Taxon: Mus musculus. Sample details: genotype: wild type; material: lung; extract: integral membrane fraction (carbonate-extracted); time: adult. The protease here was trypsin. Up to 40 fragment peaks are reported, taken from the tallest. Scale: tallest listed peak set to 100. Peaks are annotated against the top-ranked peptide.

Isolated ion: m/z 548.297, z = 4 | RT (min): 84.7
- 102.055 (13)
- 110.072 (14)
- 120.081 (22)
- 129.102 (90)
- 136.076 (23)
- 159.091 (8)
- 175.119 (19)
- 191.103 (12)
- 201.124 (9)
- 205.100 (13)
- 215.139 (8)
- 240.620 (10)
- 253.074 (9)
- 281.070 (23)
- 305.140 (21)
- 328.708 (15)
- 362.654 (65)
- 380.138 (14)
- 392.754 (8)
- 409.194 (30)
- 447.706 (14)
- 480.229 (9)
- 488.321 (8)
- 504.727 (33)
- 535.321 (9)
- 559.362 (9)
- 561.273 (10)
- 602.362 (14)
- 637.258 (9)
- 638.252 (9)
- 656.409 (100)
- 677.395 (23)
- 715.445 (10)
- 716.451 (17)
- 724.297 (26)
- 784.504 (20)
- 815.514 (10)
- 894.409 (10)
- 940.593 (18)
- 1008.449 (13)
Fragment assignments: 175.119 -> y(1); 488.321 -> y(4); 656.409 -> y(6); 328.708 -> y(6)++; 784.504 -> y(7); 392.754 -> y(7)++; 940.593 -> y(9); 535.321 -> y(10)++; 677.395 -> y(13)++; 409.194 -> b(3); 205.100 -> b(3)++; 480.229 -> b(4); 240.620 -> b(4)++; 305.140 -> b(5)++; 724.297 -> b(6); 362.654 -> b(6)++; 894.409 -> b(8); 447.706 -> b(8)++; 1008.449 -> b(9); 504.727 -> b(9)++; 561.273 -> b(10)++; 215.139 -> int. LT; 102.055 -> imm(E); 110.072 -> imm(H)
Proposed peptide: (+27.99)-RSHAEDLGNLEGVKPAVLTR
Match confidence: fairly high, 85%
Mods: formylation on the N-terminus
Elemental formula: C93H156N30O31
Monoisotopic mass: 2189.1553 Da
Cleavages seen: 13 of 19
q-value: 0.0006
Taxon: Mus musculus
Order not shown by the fragments: R1-H3, G12-V13, P15-A16, V17-T19